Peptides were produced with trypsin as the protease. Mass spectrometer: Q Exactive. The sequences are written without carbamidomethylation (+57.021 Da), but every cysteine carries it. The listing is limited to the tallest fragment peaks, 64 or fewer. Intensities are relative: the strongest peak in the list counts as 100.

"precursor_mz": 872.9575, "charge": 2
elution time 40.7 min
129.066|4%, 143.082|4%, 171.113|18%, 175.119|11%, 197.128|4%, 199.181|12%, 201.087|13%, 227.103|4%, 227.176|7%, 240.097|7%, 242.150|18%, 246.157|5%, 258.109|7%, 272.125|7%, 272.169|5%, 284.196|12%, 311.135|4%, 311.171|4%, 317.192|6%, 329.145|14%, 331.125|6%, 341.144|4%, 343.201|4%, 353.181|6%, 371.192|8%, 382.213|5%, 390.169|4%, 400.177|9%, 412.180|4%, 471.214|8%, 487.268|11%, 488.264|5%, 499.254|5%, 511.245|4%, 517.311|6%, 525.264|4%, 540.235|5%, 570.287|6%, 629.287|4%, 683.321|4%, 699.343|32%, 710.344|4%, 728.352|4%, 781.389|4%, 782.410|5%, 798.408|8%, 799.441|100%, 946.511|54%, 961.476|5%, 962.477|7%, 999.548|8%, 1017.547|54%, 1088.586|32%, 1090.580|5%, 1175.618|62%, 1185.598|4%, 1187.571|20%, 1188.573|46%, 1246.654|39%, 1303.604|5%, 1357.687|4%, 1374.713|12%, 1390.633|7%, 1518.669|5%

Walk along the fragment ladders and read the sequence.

Precursor m/z = 872.9575, charge = 2+, neutral mass = 1743.900 Da.

y-ion ladder, read starting at the C-terminus, from H2O plus a proton (19.018):
y1 175.119: +156.101 = R
y2 246.157: +71.038 = A
y3 317.192: +71.035 = A
y5 517.311: +200.119 = perhaps L/I + S, or T + V (order unknown)
y? 799.441: +282.130 = an unassigned stretch
y? 946.511: +147.070 = F
y? 1017.547: +71.036 = A
y? 1088.586: +71.039 = A
y? 1175.618: +87.032 = S
y? 1246.654: +71.036 = A
y? 1374.713: +128.059 = Q
From: last y ion; to: whole peptide (MH+); difference: 370.19 = an unassigned stretch

With a proton (1.007) as the starting point, the b ladder from the N-terminus reads:
b2 171.113: +170.106 = perhaps A + V, or G + L/I (order unknown)
b3 242.150: +71.037 = A
b4 371.192: +129.042 = E
b5 499.254: +128.062 = Q
b6 570.287: +71.033 = A
b8 728.352: +158.065 = perhaps A + S, or G + T (order unknown)

Combined: [gap 170.106]AEQASAAF[gap 282.130][gap 200.119]AAR. These steps give only the mass of each gap.

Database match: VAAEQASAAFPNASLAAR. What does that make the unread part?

- VA: calculated 170.106, observed 170.106
- PNA: calculated 282.133, observed 282.130
- SL: calculated 200.116, observed 200.119
Its calculated mass is 1743.890 Da, and the precursor gives 1743.900.

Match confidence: 0.90
Assignments: 143.082 [int(AA)] | 171.113 [b2] | 175.119 [y1] | 201.087 [int(AE)] | 240.097 [int(EQ-H2O)] | 242.150 [b3] | 246.157 [y2] | 258.109 [int(EQ)] | 272.125 [int(AAE)] | 311.135 [int(AEQ-H2O)] | 317.192 [y3] | 329.145 [int(AEQ)] | 353.181 [b4-H2O] | 371.192 [b4] | 499.254 [b5] | 517.311 [y5] | 570.287 [b6] | 710.344 [b8-H2O] | 728.352 [b8] | 781.389 [b9-H2O] | 782.410 [y8-NH3] | 799.441 [y8] | 946.511 [y9] | 999.548 [y10-H2O] | 1017.547 [y10] | 1088.586 [y11] | 1175.618 [y12] | 1246.654 [y13] | 1357.687 [y14-NH3] | 1374.713 [y14]